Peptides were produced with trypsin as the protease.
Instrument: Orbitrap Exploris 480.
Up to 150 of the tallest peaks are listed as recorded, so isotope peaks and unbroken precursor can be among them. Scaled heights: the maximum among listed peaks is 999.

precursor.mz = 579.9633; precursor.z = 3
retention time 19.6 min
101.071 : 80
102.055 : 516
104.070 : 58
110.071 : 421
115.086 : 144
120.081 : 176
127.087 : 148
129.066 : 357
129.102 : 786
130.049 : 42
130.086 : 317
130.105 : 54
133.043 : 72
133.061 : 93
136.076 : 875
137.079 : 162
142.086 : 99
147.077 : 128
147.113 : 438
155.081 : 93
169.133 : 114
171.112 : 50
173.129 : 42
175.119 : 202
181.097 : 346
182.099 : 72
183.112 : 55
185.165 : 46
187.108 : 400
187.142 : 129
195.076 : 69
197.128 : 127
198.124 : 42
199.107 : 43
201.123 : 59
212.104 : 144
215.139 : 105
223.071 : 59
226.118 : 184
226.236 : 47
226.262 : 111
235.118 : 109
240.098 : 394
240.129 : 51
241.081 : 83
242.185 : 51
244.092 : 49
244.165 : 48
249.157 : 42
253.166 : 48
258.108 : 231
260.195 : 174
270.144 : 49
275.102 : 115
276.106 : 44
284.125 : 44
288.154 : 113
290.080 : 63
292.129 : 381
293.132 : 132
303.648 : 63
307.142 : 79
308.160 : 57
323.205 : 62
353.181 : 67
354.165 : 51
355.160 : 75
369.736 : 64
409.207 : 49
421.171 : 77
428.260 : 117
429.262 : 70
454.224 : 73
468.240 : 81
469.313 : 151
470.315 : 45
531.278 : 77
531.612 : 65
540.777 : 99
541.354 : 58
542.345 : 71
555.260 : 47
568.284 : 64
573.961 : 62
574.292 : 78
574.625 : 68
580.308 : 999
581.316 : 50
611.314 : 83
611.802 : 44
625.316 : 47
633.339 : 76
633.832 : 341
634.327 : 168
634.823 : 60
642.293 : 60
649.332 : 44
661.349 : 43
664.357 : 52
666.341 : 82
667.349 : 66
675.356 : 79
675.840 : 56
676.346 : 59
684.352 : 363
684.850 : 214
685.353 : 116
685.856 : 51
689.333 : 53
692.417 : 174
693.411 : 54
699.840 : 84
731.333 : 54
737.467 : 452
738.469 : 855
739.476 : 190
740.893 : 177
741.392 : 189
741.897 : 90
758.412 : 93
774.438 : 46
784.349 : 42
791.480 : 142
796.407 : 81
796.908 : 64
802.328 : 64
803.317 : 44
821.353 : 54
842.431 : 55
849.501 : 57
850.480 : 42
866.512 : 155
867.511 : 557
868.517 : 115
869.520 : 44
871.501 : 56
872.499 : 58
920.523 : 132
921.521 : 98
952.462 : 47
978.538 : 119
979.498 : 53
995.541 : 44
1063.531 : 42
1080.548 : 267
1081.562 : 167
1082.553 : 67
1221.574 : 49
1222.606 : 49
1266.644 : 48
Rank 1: EQLTK[Carboxymethyl]C[Carbamidomethyl]EVFRELK, 75%
Peaks accounted for:
y1 +K 147.113
y2 +L 260.195
y5 +FRE 692.417
y6 +V 791.480
y7 +E 920.523
y8 +C[Carbamidomethyl] 1080.548
y8²⁺ 540.777
y9 +K[Carboxymethyl] 1266.644
y9²⁺ 633.832
y10²⁺ +T 684.352
y11²⁺ +L 740.893
b2 +EQ 258.108
b12²⁺ 796.407
y1-H2O 129.102
y1-NH3 130.086
y2-H2O 242.185
y6-NH3 774.438
y8-NH3 1063.531
y9-NH3²⁺ 625.316
y10-H2O²⁺ 675.356
y10-NH3²⁺ 675.840
b2-H2O 240.098
b2-NH3 241.081
b3-H2O 353.181
b3-NH3 354.165
b4-H2O 454.224
b11-NH3²⁺ 731.333
a1 102.055
parent-H2O³⁺ 573.961
parent-NH3³⁺ 574.292
Imm-Q 101.071
Imm-F 120.081
Imm-C(cam) 133.043
y1-H2O iso1 130.105
parent-NH3³⁺ iso1 574.625
y10-NH3²⁺ iso1 676.346
y10²⁺ iso1 684.850
y10²⁺ iso2 685.353
y10²⁺ iso3 685.856
y11²⁺ iso1 741.392
y11²⁺ iso2 741.897
b12²⁺ iso1 796.908
y7 iso1 921.521